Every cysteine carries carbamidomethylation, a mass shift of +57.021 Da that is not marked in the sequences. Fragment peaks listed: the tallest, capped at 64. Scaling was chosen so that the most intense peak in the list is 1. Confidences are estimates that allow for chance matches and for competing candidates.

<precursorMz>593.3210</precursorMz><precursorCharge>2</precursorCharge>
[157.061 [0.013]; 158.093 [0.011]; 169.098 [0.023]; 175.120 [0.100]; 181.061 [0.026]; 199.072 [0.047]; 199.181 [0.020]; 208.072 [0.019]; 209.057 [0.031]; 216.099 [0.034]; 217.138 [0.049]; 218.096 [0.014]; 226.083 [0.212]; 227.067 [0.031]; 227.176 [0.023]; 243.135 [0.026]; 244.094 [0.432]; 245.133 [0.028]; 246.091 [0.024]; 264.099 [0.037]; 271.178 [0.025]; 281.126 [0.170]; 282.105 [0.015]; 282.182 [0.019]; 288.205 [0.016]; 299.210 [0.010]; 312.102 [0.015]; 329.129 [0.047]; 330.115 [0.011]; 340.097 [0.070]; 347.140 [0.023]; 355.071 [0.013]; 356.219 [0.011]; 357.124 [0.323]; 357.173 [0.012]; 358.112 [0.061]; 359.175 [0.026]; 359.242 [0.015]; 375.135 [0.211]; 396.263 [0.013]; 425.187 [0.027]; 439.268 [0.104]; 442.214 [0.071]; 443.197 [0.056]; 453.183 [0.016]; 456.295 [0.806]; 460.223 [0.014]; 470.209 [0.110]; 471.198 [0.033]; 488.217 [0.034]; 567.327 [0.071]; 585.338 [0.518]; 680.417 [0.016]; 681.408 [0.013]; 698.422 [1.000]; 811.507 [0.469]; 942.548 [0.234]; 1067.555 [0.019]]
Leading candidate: ENMLLEPALR
Confidence: 99%
Modified residues: none; Theoretical neutral mass: 1184.6223 Da; Precursor error: +4.3 ppm; Intensity explained: 87%; Protein match: Uncharacterized protein C1orf87 (C1orf87, Q8N0U7); Position in protein: 532-541; Taxon: Homo sapiens; Neutral mass: 1184.627 Da; Residues whose order the peaks leave open: E1-N2
Peak assignments: 158.093 = y1-NH3; 169.098 = int(PA); 175.120 = y1; 199.181 = int(LL-CO); 216.099 = a2; 217.138 = int(ML-CO); 218.096 = int(NM-CO); 226.083 = b2-H2O; 227.067 = b2-NH3; 227.176 = int(LL); 243.135 = int(LE); 244.094 = b2; 245.133 = int(ML); 246.091 = int(NM); 271.178 = y2-NH3; 282.182 = int(PAL); 288.205 = y2; 347.140 = a3; 356.219 = int(LLE); 357.124 = b3-H2O; 358.112 = b3-NH3; 359.175 = int(NML); 359.242 = y3; 375.135 = b3; 439.268 = y4-NH3; 456.295 = y4; 460.223 = a4; 470.209 = b4-H2O; 488.217 = b4; 567.327 = y5-H2O; 585.338 = y5; 680.417 = y6-H2O; 698.422 = y6; 811.507 = y7; 942.548 = y8

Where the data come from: The sample comes from Homo sapiens. The fragments were produced by HCD.